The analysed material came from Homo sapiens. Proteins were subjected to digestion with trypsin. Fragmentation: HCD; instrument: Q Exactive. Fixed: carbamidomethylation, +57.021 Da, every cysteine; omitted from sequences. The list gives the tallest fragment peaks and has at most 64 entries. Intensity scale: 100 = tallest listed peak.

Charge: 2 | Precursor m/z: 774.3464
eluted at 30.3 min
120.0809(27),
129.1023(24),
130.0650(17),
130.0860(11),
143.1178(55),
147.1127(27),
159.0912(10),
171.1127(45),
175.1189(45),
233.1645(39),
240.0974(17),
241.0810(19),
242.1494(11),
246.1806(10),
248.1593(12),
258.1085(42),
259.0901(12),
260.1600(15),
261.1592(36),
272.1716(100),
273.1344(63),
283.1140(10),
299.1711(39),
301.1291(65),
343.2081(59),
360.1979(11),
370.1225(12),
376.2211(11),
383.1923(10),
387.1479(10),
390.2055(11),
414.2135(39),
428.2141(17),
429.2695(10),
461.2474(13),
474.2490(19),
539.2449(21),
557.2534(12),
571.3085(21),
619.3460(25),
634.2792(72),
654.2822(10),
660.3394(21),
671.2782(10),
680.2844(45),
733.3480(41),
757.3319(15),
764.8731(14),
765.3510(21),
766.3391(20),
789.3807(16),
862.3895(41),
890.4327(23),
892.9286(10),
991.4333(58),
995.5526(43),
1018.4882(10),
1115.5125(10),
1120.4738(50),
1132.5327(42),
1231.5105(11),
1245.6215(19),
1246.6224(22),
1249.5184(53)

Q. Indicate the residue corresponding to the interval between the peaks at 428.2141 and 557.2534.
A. The separation is 129.0393, consistent with glutamate (E) at residue mass 129.0426.

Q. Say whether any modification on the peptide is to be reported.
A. No, none to report.

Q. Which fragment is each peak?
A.
- 175.1189: y1
- 272.1716: y2
- 343.2081: y3
- 474.2490: y4
- 634.2792: y5
- 733.3480: y6
- 862.3895: y7
- 991.4333: y8
- 1120.4738: y9
- 1249.5184: y10
- 171.1127: b2
- 299.1711: b3
- 428.2141: b4
- 557.2534: b5
- 1231.5105: y10-18
- 680.2844: y11-18^2+
- 539.2449: b5-18
- 143.1178: a2
- 240.0974: int QE-18
- 241.0810: int EE-18
- 242.1494: int LQ
- 258.1085: int QE
- 259.0901: int EE
- 387.1479: int QEE

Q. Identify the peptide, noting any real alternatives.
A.
1) GLQEEEEVCMAPR (99%)
Probably mixed in: NWINQTEAQTGQR, 2+, precursor 773.37. Ions: b2 301.1291, y3 360.1979, b3 414.2135, y4 461.2474, y6 660.3394, y7 789.3807, y8 890.4327, y9 1018.4882, y10 1132.5327, y11 1245.6215